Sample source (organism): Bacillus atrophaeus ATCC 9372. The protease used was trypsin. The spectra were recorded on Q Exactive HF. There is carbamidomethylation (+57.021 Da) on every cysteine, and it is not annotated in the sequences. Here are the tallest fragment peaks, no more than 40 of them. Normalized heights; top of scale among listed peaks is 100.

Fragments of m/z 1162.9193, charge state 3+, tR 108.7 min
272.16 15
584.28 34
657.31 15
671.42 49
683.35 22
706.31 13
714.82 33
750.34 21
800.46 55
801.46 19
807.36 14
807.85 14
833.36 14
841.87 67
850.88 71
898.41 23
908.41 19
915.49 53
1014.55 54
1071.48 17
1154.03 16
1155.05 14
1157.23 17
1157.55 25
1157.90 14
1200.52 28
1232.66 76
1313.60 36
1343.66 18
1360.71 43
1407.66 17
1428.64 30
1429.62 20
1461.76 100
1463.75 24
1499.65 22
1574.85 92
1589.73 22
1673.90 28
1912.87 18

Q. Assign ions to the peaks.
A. 671.42 -> y6; 800.46 -> y7; 915.49 -> y8; 1014.55 -> y9; 1232.66 -> y11; 1360.71 -> y12; 1461.76 -> y13; 1574.85 -> y14; 1673.90 -> y15; 272.16 -> b3; 908.41 -> b9; 1071.48 -> b10; 1200.52 -> b11; 1313.60 -> b12; 657.31 -> b12^2; 1428.64 -> b13; 714.82 -> b13^2; 1499.65 -> b14; 750.34 -> b14^2; 807.36 -> b15^2; 850.88 -> b16^2; 1912.87 -> b18; 706.31 -> b13-NH3^2; 841.87 -> b16-H2O^2; 898.41 -> b17-H2O^2; 1155.05 -> b22-NH3^2; 1157.23 -> precursor-NH3^3

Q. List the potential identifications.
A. SAIANAEHNYELDANSLVITQAFVDEGPTLKR
Probability: 99%

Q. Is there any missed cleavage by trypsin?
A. Cleavage did not occur after K31; the total is 1.

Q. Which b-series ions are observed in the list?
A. b3, b9, b10, b11, b12, b13, b14, b15, b16 and b18.

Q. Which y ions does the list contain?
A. y6, y7, y8, y9, y11, y12, y13, y14 and y15.